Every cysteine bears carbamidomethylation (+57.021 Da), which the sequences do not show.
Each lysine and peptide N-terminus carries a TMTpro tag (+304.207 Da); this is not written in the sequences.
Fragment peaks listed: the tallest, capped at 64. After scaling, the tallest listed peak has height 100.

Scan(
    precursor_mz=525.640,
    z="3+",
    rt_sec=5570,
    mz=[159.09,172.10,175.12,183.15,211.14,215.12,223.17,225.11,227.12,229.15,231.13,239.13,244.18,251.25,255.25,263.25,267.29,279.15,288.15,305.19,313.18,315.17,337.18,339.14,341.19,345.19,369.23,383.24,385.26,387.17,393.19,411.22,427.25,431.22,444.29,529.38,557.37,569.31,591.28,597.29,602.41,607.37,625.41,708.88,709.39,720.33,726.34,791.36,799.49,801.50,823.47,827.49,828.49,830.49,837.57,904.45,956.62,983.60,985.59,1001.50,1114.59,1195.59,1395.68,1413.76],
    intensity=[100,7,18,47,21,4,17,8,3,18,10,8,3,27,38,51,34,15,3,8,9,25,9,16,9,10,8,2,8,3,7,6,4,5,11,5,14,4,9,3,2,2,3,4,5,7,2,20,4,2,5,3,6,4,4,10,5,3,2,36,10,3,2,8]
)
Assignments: 159.09: W immonium, 1001.50: y8, 791.36: y6, 175.12: y1, 557.37: b2-NH3, 904.45: y7, 1114.59: y9, 591.28: y4, 720.33: y5, 411.22: int. PLAE, 387.17: int. AEW, 726.34: int. PLAEWE
First choice: RIPLAEWETR [0.99]
Modifications: only the fixed ones | Formula: C65[13C]7H116N18[15N]2O19 | Monoisotopic mass: 1573.8901 Da

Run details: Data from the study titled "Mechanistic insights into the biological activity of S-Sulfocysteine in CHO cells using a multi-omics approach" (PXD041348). Taxon: Cricetulus griseus. The sample: run type: fraction series; strain: CHO-K1 GS; material: cells; extract: tryptic peptides, high pH reversed-phase fraction; fraction: fraction 3. Protease for the digest: trypsin. Mass spectrometer: timsTOF Pro.